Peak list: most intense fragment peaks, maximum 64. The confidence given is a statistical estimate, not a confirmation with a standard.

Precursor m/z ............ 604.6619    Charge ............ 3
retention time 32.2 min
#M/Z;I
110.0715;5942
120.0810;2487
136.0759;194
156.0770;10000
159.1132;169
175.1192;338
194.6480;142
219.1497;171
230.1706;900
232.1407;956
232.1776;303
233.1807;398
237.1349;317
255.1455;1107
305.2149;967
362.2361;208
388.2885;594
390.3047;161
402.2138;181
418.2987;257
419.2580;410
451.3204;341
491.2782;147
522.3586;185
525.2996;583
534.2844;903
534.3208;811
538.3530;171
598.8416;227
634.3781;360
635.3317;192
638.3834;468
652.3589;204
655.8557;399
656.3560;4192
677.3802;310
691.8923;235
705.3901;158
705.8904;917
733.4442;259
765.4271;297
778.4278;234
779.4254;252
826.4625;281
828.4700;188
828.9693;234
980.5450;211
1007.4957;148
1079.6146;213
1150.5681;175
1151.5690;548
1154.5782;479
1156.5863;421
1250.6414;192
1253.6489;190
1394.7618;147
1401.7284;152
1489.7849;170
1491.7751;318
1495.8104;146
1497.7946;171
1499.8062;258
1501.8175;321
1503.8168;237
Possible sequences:
1. (+304.21)-NDTK(+304.21)EDVFVH, confident
Formula: C68[13C]14H128N16[15N]4O25
Mass error: -4.0 ppm
Share of listed intensity explained: 68%
Bond coverage: 9 of 9
Observed mass: 1810.964 Da
Termini: one end was not made by the enzyme
Order taken from the database: none
Matched peaks: immonium H = 110.0715; immonium F = 120.0810; y1+ = 156.0770; y2-H2O+ = 237.1349; y2+ = 255.1455; cleaved tag = 305.2149; y3+ = 402.2138; b1+ = 419.2580; b2+ = 534.2844; b4++ = 534.3208; b5++ = 598.8416; b3+ = 635.3317; b6++ = 656.3560; int. K(+304.21)ED = 677.3802; b7++ = 705.8904; int. DTK(+304.21)E = 778.4278; b8++ = 779.4254

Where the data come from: The sample was taken from Homo sapiens. Conditions of this sample: strain: LNCaP; material: nuclear lysate. Proteins were digested with trypsin. Spectra were recorded on Orbitrap Exploris 480 using HCD fragmentation.